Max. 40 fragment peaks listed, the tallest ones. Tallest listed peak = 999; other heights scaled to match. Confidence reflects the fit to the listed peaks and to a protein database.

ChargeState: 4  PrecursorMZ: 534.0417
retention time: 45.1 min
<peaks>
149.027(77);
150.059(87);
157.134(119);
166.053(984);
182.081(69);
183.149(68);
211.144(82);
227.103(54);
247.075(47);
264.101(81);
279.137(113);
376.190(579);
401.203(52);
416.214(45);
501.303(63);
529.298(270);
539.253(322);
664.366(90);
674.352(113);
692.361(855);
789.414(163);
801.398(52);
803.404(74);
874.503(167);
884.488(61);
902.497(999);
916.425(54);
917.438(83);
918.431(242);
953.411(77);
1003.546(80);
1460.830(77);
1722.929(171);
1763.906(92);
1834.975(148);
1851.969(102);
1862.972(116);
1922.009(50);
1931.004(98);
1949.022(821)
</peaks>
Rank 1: ALPEFDGKRFQNVAKEGVK (0.60)
Neutral mass: 2132.138 Da
What each peak is: 157.13 (a2), 1460.83 (y13), 1722.93 (y15), 1834.98 (y16-NH3), 1851.97 (y16), 1931.00 (y17-H2O), 1949.02 (y17)

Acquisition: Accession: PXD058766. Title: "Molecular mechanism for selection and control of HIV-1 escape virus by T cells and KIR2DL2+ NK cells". The study's record names Homo sapiens and Human immunodeficiency virus 1. The experiment did not involve protease digestion of the sample. Instrument for these spectra: Q Exactive HF.